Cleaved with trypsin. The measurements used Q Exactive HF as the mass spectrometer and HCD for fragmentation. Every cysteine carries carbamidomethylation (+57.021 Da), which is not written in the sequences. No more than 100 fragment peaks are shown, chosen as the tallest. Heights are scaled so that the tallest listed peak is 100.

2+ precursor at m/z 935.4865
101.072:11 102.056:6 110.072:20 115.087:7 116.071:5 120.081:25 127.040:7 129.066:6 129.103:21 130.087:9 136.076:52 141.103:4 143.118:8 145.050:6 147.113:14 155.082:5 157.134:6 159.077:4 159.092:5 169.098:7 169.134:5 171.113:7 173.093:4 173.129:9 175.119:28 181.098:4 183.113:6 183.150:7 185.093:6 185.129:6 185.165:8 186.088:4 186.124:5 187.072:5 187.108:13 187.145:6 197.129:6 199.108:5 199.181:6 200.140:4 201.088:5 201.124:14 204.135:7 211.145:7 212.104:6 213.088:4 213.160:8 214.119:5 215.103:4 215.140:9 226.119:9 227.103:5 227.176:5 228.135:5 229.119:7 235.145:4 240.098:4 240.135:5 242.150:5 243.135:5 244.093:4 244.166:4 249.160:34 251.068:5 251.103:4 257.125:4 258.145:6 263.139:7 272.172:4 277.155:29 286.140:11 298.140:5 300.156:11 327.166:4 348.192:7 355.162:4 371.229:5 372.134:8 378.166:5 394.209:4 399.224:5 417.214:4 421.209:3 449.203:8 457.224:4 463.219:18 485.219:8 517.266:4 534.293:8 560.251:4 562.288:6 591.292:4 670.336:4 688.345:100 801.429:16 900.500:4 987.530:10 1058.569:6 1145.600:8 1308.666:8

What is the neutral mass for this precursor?
With 1.00728 as the proton mass, (m/z − 1.00728) × 2 = 1868.958 Da.

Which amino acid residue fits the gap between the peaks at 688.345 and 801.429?
That is a gap of 113.084, so it matches leucine or isoleucine (L/I) (residue mass 113.084).

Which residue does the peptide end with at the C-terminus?
Lysine, K.

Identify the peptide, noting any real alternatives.
YLADVYSASVIPGGCLGK (high)

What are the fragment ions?
y7 = 688.345; immonium Y = 136.076; a2 = 249.160; b2 = 277.155; y1-H2O = 129.103; b4 = 463.219; y8 = 801.429; y1 = 147.113; y2-NH3 = 187.108; int. ADV = 286.140; int. LAD = 300.156; y10 = 987.530; y1-NH3 = 130.087; int. PGGCL = 485.219; y12 = 1145.600; int. PGGC = 372.134; int. ADVY = 449.203; a5 = 534.293; y13 = 1308.666; b3 = 348.192; y2 = 204.135; int. ASV = 258.145; b5 = 562.288; int. PGG = 212.104; y11 = 1058.569; int. ASVI = 371.229; y2-H2O = 186.124; int. ASV-H2O = 240.135; int. DVY = 378.166; int. LADV = 399.224; y9 = 900.500; y6 = 591.292; int. VYSA = 421.209

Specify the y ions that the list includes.
y1, y2, y6, y7, y8, y9, y10, y11, y12 and y13.

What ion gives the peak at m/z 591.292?
The ion y6 accounts for m/z 591.292: the last 6 residues (GGCLGK), charge 1+.

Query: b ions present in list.
b2, b3, b4 and b5.

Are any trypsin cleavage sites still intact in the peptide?
There are none.